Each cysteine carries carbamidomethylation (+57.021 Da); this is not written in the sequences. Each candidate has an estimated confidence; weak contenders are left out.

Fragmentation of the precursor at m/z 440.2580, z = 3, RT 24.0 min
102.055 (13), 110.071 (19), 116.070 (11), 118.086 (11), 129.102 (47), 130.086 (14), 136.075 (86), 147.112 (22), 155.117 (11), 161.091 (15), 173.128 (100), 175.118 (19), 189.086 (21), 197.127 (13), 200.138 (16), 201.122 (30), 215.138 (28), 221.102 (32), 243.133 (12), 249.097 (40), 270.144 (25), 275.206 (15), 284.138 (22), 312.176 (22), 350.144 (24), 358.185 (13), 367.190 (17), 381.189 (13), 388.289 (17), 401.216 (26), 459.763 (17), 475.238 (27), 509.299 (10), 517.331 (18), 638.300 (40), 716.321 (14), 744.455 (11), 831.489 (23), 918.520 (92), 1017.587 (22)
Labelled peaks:
* 147.112 = y1 +K
* 275.206 = y2 +K
* 388.289 = y3 +L
* 517.331 = y4 +E
* 744.455 = y6 +NL
* 831.489 = y7 +S
* 918.520 = y8 +S
* 459.763 = y8 2+
* 1017.587 = y9 +V
* 509.299 = y9 2+
* 201.122 = b2 +IS
* 129.102 = y1-H2O
* 130.086 = y1-NH3
* 173.128 = a2
* 102.055 = immonium E
Possible identities:
1. ISTVSSNLELKK: 99%
Error: +1.4 ppm
Peptide ends: one end was not made by the enzyme

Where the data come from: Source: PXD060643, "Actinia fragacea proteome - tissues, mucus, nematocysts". The biological source of the sample is Actinia fragacea. Experimental condition: extract: SDT buffer protein extract, trypsin digest. Enzyme: trypsin. Acquired on Q Exactive HF.